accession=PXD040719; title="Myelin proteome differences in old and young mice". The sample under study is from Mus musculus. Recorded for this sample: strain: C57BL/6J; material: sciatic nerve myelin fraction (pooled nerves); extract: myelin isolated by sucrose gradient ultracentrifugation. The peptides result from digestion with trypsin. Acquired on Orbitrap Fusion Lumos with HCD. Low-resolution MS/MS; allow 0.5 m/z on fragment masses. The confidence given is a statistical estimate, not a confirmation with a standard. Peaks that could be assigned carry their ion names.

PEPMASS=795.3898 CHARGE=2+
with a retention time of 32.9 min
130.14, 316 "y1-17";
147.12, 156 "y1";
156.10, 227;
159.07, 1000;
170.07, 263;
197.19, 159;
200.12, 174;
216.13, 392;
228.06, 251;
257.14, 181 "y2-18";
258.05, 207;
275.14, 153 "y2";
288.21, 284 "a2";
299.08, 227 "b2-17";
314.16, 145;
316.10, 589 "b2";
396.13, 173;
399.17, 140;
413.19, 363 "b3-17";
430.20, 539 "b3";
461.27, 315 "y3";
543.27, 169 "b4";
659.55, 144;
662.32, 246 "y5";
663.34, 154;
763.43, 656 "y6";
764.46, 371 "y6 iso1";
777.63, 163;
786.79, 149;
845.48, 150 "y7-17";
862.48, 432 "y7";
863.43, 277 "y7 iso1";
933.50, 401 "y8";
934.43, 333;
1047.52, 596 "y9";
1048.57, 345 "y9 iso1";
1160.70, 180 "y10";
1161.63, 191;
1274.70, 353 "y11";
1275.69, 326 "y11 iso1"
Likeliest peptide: WENLNAVTSNWQK
How sure: very high
Close rivals: nothing close
Theoretical neutral mass: 1588.7634 Da
Bonds covered: 10 of 12
Order not shown by the fragments: W1-E2, S9-N10